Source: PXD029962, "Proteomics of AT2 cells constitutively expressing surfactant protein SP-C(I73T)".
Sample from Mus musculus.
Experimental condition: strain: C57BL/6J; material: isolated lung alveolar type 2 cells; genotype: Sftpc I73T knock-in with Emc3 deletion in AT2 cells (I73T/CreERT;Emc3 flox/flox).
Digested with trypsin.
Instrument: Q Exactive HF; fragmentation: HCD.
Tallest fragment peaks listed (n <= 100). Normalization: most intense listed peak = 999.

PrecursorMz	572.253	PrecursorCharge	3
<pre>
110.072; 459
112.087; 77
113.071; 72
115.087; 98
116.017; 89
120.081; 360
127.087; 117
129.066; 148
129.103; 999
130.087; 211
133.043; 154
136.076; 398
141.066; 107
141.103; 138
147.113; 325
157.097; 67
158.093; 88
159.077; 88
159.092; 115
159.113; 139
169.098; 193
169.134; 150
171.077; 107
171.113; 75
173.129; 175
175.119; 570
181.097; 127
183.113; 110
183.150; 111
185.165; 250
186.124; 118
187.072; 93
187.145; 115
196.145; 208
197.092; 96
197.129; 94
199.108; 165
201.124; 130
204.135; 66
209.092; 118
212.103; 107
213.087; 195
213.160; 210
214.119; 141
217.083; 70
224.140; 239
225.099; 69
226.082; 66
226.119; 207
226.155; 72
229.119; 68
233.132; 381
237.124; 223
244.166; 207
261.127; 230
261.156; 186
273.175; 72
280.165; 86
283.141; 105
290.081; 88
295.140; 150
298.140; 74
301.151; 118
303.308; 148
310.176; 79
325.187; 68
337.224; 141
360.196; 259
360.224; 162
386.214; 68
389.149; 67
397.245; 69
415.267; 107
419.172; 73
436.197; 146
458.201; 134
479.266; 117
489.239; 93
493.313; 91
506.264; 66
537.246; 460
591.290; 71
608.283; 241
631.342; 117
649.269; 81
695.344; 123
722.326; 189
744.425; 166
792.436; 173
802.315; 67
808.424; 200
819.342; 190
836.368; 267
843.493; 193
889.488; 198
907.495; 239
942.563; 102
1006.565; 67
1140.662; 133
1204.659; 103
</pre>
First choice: M(ox)IVEC(cam)VMNNATC(cam)TR
How sure: very strong, 99%
Modifications: oxidation on M1, carbamidomethylation on C5 and carbamidomethylation on C12
Chemical formula: C66H115N21O24S4
Calculated mass: 1713.7307 Da
Share of listed intensity explained: 23%
Cleavages seen: 10 of 13
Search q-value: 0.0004
Species: Mus musculus
Order not shown by the fragments: M1-I2, V6-M7, C12-T13
Assignments:
112.087 R-NH3 immonium
133.043 C(cam) immonium
158.093 y1-NH3
175.119 y1
197.129 b2-CH4SO
233.132 a2
261.127 b2
360.196 b3
389.149 int. VEC(cam)
419.172 y3-NH3
436.197 y3
489.239 b4
537.246 y4
608.283 y5
649.269 b5
722.326 y6
819.342 y7-NH3
836.368 y7